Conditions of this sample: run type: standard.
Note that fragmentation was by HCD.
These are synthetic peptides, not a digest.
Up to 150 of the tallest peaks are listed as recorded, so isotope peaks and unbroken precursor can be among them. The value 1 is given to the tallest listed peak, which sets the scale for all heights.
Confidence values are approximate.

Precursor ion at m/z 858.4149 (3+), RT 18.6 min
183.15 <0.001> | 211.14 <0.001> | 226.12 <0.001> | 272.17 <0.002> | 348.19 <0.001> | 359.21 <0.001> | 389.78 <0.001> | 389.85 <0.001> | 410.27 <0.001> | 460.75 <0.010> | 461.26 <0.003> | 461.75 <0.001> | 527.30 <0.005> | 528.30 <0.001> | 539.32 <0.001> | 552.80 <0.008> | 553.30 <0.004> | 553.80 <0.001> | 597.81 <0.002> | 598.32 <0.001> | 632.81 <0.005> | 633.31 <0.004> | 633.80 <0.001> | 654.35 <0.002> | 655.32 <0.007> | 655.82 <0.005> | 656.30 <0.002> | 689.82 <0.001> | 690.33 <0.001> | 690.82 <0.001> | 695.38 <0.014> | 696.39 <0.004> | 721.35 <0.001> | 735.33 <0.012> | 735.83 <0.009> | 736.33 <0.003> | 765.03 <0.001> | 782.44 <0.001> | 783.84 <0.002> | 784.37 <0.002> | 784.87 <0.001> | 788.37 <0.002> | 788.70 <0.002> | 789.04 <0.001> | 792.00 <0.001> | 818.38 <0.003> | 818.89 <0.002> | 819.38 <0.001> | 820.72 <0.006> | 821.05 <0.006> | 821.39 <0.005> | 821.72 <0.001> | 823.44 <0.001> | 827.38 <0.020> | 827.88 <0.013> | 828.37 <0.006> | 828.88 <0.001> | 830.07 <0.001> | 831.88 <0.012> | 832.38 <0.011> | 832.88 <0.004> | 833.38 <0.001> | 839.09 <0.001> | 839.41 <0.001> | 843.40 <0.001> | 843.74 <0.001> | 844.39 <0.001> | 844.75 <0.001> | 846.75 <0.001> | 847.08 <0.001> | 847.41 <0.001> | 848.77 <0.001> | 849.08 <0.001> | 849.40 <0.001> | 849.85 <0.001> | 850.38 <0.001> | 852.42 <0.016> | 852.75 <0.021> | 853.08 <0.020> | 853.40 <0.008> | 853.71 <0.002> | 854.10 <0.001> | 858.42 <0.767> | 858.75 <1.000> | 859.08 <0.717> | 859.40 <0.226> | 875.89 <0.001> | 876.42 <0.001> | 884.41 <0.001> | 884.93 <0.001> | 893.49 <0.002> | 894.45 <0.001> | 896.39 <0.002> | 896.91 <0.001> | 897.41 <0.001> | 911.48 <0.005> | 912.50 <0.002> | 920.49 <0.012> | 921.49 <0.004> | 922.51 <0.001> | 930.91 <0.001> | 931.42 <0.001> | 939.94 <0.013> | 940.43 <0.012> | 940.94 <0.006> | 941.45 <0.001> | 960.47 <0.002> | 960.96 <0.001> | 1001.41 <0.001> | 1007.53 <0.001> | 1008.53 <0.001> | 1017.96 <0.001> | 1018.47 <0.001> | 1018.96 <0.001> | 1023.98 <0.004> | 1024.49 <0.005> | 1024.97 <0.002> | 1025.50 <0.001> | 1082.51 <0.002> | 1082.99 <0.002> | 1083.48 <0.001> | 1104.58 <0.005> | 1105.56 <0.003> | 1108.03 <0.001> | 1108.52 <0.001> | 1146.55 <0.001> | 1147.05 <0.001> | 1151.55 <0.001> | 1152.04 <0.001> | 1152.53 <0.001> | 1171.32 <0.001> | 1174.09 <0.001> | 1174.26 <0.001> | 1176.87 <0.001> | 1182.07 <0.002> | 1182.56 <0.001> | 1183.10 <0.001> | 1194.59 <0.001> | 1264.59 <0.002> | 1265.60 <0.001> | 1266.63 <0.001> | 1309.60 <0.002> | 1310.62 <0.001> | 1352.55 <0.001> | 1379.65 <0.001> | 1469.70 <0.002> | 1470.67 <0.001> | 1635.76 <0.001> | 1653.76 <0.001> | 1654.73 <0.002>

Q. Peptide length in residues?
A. Its length is 24 residues.

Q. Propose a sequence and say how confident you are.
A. LPAKEDKEPGEDC(+57.02)PSPQPAPASPR
Match confidence: almost certain
Alternative assignments: none found

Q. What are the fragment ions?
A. 272.17 -> y_2; 359.21 -> y_3; 527.30 -> y_5; 695.38 -> y_7; 348.19 -> y_7++; 823.44 -> y_8; 920.49 -> y_9; 460.75 -> y_9++; 1007.53 -> y_10; 1104.58 -> y_11; 552.80 -> y_11++; 1264.59 -> y_12; 632.81 -> y_12++; 1379.65 -> y_13; 690.33 -> y_13++; 831.88 -> y_16++; 896.39 -> y_17++; 1017.96 -> y_19++; 1146.55 -> y_21++; 1182.07 -> y_22++; 788.37 -> y_22+++; 820.72 -> y_23+++; 211.14 -> b_2; 410.27 -> b_4; 539.32 -> b_5; 654.35 -> b_6; 782.44 -> b_7; 911.48 -> b_8; 1194.59 -> b_11; 597.81 -> b_11++; 655.32 -> b_12++; 735.33 -> b_13++; 783.84 -> b_14++; 1653.76 -> b_15; 827.38 -> b_15++; 875.89 -> b_16++; 939.94 -> b_17++; 1023.98 -> b_19++; 1108.03 -> b_21++; 1151.55 -> b_22++; 893.49 -> b_8-H2O; 894.45 -> b_8-NH3; 1635.76 -> b_15-H2O; 818.38 -> b_15-H2O++; 930.91 -> b_17-H2O++; 931.42 -> b_17-NH3++; 183.15 -> a_2; 852.42 -> prec-H2O+++; 226.12 -> internal-PQ; 461.26 -> y_9++ iso1; 461.75 -> y_9++ iso2; 528.30 -> y_5 iso1; 553.30 -> y_11++ iso1; 553.80 -> y_11++ iso2; 598.32 -> b_11++ iso1; 633.31 -> y_12++ iso1; 633.80 -> y_12++ iso2; 655.82 -> b_12++ iso1; 696.39 -> y_7 iso1; 735.83 -> b_13++ iso1; 736.33 -> b_13++ iso2; 788.70 -> y_22+++ iso1; 789.04 -> y_22+++ iso2; 821.05 -> y_23+++ iso1; 827.88 -> b_15++ iso1; 828.37 -> b_15++ iso2; 828.88 -> b_15++ iso3; 832.38 -> y_16++ iso1; 832.88 -> y_16++ iso2; 833.38 -> y_16++ iso3; 852.75 -> prec-H2O+++ iso1; 853.08 -> prec-H2O+++ iso2; 940.43 -> b_17++ iso1; 940.94 -> b_17++ iso2; 941.45 -> b_17++ iso3; 1008.53 -> y_10 iso1; 1024.49 -> b_19++ iso1; 1147.05 -> y_21++ iso1; 1265.60 -> y_12 iso1